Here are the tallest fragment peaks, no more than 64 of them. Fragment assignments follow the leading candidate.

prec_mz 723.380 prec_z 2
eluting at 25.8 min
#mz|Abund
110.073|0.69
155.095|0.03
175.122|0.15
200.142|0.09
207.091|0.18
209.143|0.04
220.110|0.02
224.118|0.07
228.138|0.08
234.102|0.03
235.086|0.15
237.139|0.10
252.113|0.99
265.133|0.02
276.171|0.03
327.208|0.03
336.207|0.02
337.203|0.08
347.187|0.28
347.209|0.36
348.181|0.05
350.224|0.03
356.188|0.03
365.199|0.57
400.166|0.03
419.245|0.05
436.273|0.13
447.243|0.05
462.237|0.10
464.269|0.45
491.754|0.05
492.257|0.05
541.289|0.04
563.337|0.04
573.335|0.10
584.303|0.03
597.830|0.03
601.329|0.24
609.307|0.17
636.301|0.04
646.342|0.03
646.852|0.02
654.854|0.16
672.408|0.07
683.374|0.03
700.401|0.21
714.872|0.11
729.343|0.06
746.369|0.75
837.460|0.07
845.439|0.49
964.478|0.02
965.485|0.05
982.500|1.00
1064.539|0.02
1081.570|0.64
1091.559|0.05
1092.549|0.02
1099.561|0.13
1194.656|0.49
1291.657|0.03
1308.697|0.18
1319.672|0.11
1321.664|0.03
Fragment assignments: 175.122 = y1; 276.171 = y2; 347.209 = y3; 462.237 = y4; 609.307 = y5; 746.369 = y6; 845.439 = y7; 982.500 = y8; 491.754 = y8²⁺; 1081.570 = y9; 541.289 = y9²⁺; 1194.656 = y10; 597.830 = y10²⁺; 1308.697 = y11; 654.854 = y11²⁺; 252.113 = b2; 365.199 = b3; 464.269 = b4; 601.329 = b5; 700.401 = b6; 837.460 = b7; 1099.561 = b9; 729.343 = y6-NH3; 1064.539 = y9-NH3; 646.342 = y11-NH3²⁺; 234.102 = b2-H2O; 235.086 = b2-NH3; 347.187 = b3-H2O; 447.243 = b4-NH3; 584.303 = b5-NH3; 683.374 = b6-NH3; 224.118 = a2; 337.203 = a3; 436.273 = a4; 573.335 = a5; 672.408 = a6; 714.872 = prec-NH3²⁺; 200.142 = NI-CO internal; 209.143 = VH-CO internal; 228.138 = NI internal; 237.139 = VH internal; 327.208 = NIV internal; 336.207 = VHV internal; 350.224 = IVH internal; 400.166 = HFD internal; 110.073 = imm. H; 492.257 = y8²⁺ isotope
First choice: HNIVHVHFDATR
P(correct): 99%
Mods: none
Monoisotopic mass: 1444.7324 Da
Matched intensity: 92%
Bond coverage: 11 of 11
Protein: WD repeat and FYVE domain-containing protein 2 (WDFY2, Q96P53)
Position in protein: 367-378
Organism: Homo sapiens
Precursor neutral mass: 1444.745 Da

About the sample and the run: Taxon: Homo sapiens. The proteins were cleaved with trypsin. Fragmentation: HCD.